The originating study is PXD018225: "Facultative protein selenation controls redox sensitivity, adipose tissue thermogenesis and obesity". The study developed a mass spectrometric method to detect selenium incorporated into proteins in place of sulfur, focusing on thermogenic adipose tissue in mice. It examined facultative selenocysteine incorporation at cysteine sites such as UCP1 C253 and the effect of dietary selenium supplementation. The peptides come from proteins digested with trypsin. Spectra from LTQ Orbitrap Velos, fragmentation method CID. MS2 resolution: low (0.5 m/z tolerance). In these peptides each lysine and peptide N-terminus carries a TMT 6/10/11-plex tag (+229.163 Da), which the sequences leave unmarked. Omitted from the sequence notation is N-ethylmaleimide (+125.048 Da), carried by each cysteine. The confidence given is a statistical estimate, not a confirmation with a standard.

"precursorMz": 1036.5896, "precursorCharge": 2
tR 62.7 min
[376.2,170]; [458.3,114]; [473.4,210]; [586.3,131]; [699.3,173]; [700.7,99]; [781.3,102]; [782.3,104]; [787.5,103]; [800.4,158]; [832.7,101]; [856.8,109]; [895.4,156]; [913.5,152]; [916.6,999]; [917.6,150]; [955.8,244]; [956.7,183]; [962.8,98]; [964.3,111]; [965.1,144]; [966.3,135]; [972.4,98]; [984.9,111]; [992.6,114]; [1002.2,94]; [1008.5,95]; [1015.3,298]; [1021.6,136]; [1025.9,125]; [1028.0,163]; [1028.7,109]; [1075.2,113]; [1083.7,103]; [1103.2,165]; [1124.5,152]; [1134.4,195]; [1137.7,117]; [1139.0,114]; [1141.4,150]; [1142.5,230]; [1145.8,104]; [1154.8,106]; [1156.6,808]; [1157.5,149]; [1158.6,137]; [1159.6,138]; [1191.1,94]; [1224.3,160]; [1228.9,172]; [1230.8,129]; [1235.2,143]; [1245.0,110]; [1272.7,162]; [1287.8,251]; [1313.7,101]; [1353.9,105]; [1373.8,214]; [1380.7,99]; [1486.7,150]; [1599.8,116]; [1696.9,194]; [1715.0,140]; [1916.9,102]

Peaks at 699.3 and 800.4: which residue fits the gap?
The separation is 101.1, consistent with threonine (T) at residue mass 101.0.

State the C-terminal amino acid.
That is lysine (K).

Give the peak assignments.
376.2: y1 | 473.4: b2 or y2-H2O | 586.3: b3 | 699.3: b4 | 782.3: b5-H2O | 800.4: b5 | 895.4: b6-H2O | 913.5: b6 | 916.6: y6 | 917.6: y6 iso1 | 1142.5: y8-NH3 | 1156.6: b8 | 1157.5: b8 iso1 | 1159.6: y8 | 1272.7: y9 | 1373.8: y10 | 1486.7: y11 | 1599.8: y12 | 1696.9: b13 | 1715.0: y13

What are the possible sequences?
{"QDIITLQDPTNLDK": 0.99}

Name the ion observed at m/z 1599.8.
Ion: y12. m/z: 1599.8. Corresponds to the last 12 residues (IITLQDPTNLDK), charge 1+.